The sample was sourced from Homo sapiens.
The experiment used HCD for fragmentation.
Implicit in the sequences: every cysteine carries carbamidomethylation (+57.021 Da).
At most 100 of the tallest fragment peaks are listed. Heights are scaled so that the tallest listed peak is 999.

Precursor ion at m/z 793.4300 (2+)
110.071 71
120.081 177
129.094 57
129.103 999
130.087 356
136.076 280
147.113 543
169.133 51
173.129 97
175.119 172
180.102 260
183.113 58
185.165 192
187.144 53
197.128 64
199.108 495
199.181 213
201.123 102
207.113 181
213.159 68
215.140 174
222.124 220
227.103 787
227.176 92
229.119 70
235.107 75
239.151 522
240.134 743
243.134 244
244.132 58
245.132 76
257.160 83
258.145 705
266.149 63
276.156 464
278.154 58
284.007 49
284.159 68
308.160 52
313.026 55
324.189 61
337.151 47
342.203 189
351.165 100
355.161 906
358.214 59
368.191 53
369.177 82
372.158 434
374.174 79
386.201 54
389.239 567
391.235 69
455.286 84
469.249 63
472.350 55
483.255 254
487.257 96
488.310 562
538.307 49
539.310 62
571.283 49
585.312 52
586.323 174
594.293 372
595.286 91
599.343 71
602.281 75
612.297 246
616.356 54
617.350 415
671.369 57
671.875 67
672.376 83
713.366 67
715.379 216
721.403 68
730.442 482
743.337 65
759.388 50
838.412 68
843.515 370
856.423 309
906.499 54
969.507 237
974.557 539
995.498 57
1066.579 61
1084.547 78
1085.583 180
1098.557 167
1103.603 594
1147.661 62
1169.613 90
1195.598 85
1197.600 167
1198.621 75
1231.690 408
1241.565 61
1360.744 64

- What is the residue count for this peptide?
  A total of 13 residues.

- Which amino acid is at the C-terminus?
  Lysine (K)

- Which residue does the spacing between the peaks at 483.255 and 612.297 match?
  The residue mass of glutamate (E) is 129.043, which matches the gap of 129.042.

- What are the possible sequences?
  PEQKEMLIEVIEK, firm

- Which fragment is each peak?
  129.103 y1-H2O, 130.087 y1-NH3, 147.113 y1, 185.165 int. VI-CO, 199.108 a2, 199.181 int. LI-CO, 201.123 int. EV-CO, 213.159 int. VI, 215.140 int. IE-CO, 227.103 b2, 227.176 int. LI, 229.119 int. EV, 243.134 int. IE, 245.132 int. ML, 257.160 int. QK, 258.145 y2-H2O, 276.156 y2, 337.151 b3-H2O, 342.203 int. IEV, 355.161 b3, 358.214 int. MLI, 368.191 int. EQK-H2O, 374.174 int. EML, 386.201 int. EQK, 389.239 y3, 455.286 int. LIEV, 483.255 b4, 487.257 int. EMLI, 488.310 y4, 594.293 b5-H2O, 599.343 y5-H2O, 612.297 b5, 616.356 y10(2+), 617.350 y5, 671.369 y11-H2O(2+), 671.875 y11-NH3(2+), 672.376 y11-NH3(2+)+i, 730.442 y6, 743.337 b6, 838.412 b7-H2O, 843.515 y7, 856.423 b7, 969.507 b8, 974.557 y8, 1085.583 y9-H2O, 1098.557 b9, 1103.603 y9, 1197.600 b10, 1231.690 y10